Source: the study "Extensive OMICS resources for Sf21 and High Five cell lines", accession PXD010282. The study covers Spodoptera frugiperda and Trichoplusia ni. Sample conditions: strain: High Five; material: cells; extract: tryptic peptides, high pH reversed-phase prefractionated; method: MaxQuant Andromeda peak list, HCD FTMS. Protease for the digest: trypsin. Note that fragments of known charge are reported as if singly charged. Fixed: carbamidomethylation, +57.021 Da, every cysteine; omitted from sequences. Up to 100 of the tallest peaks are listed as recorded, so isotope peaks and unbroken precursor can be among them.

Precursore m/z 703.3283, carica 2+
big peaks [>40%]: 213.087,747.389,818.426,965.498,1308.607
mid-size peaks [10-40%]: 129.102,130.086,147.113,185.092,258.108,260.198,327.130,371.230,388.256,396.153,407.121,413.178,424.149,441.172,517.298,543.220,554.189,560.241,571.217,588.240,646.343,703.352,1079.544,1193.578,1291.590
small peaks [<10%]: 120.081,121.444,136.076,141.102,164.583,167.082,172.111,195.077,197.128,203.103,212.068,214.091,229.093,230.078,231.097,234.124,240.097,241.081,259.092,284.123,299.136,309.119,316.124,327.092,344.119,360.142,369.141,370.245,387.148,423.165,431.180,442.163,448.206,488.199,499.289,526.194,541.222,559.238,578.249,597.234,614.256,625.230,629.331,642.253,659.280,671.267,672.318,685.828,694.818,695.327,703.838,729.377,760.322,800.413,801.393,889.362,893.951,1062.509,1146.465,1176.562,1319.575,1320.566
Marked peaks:
y1: 147.113
y2: 260.198
y3: 388.256
y4: 517.298
y5: 646.343
y6: 747.389
y7: 818.426
y8: 965.498
y9: 1079.544
y10: 1193.578
y11: 1308.607
b2: 213.087
b3: 327.130
b4: 441.172
b5: 588.240
b6: 659.280
b7: 760.322
b8: 889.362
b10: 1146.465
y1-H2O: 129.102
y1-NH3: 130.086
y3-H2O: 370.245
y3-NH3: 371.230
y4-H2O: 499.289
y6-H2O: 729.377
y7-H2O: 800.413
y7-NH3: 801.393
y9-NH3: 1062.509
y10-NH3: 1176.562
y11-NH3: 1291.590
b2-H2O: 195.077
b3-H2O: 309.119
b4-H2O: 423.165
b4-NH3: 424.149
b5-NH3: 571.217
b6-NH3: 642.253
a2: 185.092
a3: 299.136
a4: 413.178
p-NH3 2+: 694.818
int. TE-CO: 203.103
int. NN: 229.093
int. DN: 230.078
int. TE: 231.097
int. EQ-H2O: 240.097
int. EE-H2O: 241.081
int. EQ: 258.108
int. EE: 259.092
int. DNN: 344.119
int. TEE: 360.142
int. ATEE: 431.180
int. TEEQ: 488.199
Imm-F: 120.081
b2 M+1: 214.091
Likeliest peptide: PDNNFATEEQLK
Certainty: 90%
Calculated monoisotopic mass: 1404.6521 Da
Mass error: -7.2 ppm
Explained intensity: 81%
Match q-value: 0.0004
Organism: Trichoplusia ni
Peptide ends: one end was not made by the enzyme
Order not fixed by the main ion series: none